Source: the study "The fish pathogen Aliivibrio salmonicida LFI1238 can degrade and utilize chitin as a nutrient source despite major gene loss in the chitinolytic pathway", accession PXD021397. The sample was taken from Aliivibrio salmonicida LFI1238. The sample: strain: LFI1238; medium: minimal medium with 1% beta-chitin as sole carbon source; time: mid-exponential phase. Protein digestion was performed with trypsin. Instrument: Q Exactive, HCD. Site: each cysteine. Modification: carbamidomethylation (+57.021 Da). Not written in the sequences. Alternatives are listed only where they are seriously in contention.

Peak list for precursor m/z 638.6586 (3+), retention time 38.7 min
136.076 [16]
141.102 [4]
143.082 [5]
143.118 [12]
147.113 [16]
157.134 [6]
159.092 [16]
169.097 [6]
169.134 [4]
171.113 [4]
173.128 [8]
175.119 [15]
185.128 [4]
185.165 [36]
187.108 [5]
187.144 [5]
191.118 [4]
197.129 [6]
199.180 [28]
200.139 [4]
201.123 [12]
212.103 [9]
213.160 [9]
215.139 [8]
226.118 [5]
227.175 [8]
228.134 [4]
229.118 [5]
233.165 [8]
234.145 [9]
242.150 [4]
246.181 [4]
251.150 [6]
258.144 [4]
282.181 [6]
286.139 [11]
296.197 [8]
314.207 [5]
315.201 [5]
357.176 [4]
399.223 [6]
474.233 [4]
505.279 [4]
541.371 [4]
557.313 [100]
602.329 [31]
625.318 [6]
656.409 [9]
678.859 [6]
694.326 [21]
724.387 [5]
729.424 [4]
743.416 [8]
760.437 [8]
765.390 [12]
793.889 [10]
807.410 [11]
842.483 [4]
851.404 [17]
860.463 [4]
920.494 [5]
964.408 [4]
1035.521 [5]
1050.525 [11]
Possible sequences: {"LVN(+0.98)GWDDPRMPTVSGLR": "very likely"}
Modifications: deamidation on N3
Monoisotopic mass: 1912.9465 Da
Precursor error: +3.9 ppm
Backbone bonds with an ion: 6 of 16
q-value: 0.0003
Protein's organism: Aliivibrio salmonicida
Precursor neutral mass: 1912.954 Da
Stretches of unproven order: L1-V2, G4-D7, P8-R9, P11-L16
Fragment ions:
mz,ion
175.12,y1
729.42,y7
860.46,y8
557.31,y10++
793.89,y14++
851.40,y15++
213.16,b2
185.17,a2
258.14,internal SGL
159.09,immonium W